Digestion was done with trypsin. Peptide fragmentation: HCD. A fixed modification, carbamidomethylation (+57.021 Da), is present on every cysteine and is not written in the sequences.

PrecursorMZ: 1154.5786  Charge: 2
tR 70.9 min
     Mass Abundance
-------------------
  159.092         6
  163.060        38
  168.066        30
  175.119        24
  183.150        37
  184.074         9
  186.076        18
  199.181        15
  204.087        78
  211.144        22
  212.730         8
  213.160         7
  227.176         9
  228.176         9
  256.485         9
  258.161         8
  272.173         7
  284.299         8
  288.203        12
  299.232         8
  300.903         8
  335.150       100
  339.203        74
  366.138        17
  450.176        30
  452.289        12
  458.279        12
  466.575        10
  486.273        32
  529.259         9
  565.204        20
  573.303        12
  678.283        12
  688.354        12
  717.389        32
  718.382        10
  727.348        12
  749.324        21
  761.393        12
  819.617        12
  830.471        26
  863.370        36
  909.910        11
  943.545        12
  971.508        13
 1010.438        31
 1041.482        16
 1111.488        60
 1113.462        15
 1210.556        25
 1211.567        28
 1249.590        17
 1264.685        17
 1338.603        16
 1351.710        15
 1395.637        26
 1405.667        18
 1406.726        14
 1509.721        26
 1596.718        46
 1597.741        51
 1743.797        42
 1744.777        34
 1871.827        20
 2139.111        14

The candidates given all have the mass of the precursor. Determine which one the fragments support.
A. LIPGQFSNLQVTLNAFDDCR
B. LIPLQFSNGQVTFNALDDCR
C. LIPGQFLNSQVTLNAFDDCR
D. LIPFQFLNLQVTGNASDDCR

Choice B, LIPLQFSNGQVTFNALDDCR. Count the b and y ions that match: 10 for A, 17 for B, 10 for C and 6 for D.

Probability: 99%
Labelled peaks: 175.119: y1; 199.181: a2; 227.176: b2; 335.150: y2; 339.203: int PLQ; 450.176: y3; 452.289: int IPLQ; 486.273: int PLQF; 565.204: y4; 573.303: int PLQFS; 678.283: y5; 749.324: y6; 863.370: y7; 1010.438: y8; 1041.482: y18++; 1111.488: y9; 1210.556: y10; 1211.567: y10 iso1; 1338.603: y11; 1395.637: y12; 1596.718: y14; 1743.797: y15; 1871.827: y16